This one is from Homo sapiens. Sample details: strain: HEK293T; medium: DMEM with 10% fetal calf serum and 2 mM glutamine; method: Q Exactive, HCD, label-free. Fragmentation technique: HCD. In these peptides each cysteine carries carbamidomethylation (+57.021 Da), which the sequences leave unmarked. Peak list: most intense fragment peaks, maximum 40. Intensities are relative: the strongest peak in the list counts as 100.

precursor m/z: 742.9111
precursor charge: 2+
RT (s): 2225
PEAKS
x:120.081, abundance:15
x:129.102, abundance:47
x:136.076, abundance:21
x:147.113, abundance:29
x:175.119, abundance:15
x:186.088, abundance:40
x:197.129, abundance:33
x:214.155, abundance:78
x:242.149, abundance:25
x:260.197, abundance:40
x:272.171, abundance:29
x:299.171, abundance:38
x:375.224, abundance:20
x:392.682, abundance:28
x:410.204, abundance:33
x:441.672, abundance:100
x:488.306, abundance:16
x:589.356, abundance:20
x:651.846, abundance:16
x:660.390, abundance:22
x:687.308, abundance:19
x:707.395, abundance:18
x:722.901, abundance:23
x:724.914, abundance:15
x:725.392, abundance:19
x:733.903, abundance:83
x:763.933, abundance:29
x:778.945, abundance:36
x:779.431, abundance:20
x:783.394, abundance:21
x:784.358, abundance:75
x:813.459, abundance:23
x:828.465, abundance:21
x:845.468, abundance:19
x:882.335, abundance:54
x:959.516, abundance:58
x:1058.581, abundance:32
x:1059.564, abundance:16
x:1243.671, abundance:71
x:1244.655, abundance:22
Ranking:
1. QIGQVNNAATLDLK (99%)
PTMs: none
Formula: C63H109N19O22
Matched intensity: 50%
Backbone bonds with an ion: 11 of 13
Protein: Glutamine and serine-rich protein 1 (QSER1, Q2KHR3)
Protein positions: 645-658
Species: Homo sapiens
Stretches of unproven order: Q1-I2, N7-A8
What each peak is: 129.102 [y1-H2O], 147.113 [y1], 186.088 [GQ internal], 214.155 [a2], 242.149 [b2], 260.197 [y2], 299.171 [b3], 375.224 [y3], 410.204 [b4-NH3], 488.306 [y4], 589.356 [y5], 660.390 [y6], 733.903 [parent-H2O++], 845.468 [y8], 959.516 [y9], 1058.581 [y10], 1243.671 [y12]